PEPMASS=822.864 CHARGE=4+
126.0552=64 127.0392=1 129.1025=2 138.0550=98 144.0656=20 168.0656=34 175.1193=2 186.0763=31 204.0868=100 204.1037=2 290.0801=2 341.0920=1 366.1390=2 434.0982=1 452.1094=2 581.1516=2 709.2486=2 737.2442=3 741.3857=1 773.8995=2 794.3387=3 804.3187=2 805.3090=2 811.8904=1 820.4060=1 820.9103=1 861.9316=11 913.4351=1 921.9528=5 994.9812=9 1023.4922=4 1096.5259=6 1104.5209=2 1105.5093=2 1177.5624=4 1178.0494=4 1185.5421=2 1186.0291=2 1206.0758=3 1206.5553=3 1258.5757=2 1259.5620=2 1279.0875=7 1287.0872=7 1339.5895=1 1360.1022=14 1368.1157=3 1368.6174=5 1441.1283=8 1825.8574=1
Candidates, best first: no confident match

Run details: The biological source of the sample is Homo sapiens. The peptides come from proteins digested with trypsin. Instrument and fragmentation method: Q Exactive HF, HCD.